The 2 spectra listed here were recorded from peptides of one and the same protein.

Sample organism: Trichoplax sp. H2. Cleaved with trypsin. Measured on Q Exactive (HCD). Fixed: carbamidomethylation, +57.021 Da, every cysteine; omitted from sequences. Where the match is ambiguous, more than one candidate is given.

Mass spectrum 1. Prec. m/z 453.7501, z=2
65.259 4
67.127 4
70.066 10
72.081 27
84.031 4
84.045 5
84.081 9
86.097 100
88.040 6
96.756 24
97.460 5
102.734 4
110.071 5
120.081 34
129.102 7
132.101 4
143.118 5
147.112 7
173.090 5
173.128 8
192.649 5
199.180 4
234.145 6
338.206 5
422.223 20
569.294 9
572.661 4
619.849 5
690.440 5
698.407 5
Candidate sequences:
1. [-17.0265]-QLLFTSSK - very strong
Ion assignments: 84.045 = a1 | 84.081 = imm K-NH3 | 86.097 = imm L/I | 120.081 = imm F | 129.102 = y1-H2O | 147.112 = y1 | 234.145 = y2 | 338.206 = b3 | 422.223 = y4 | 569.294 = y5

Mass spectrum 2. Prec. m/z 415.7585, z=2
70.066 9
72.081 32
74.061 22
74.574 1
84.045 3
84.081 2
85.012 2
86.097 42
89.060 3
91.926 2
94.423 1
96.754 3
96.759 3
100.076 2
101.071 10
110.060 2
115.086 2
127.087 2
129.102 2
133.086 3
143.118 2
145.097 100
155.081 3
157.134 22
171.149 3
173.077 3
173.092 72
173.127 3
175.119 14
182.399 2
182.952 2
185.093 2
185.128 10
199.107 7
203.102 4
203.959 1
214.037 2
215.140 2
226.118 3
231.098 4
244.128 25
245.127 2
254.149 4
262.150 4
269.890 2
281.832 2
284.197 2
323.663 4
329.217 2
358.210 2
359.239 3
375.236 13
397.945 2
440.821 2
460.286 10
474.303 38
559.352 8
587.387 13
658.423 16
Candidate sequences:
1. ATVVTLAR - very strong
Ion assignments: 72.081 = imm V | 74.061 = imm T | 86.097 = imm L/I | 145.097 = a2 | 155.081 = b2-H2O | 157.134 = int(LA-CO) | 173.092 = b2 | 175.119 = y1 | 185.128 = int(LA) | 215.140 = int(TL) | 254.149 = b3-H2O | 359.239 = y3 | 460.286 = y4 | 559.352 = y5 | 658.423 = y6

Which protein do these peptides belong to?
Fructose-bisphosphate aldolase (TRIADDRAFT_38271, B3S803, Trichoplax adhaerens).

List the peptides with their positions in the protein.
QLLFTSSK (58-65), ATVVTLAR (249-256).

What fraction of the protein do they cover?
16 of the 361 residues, or 4%.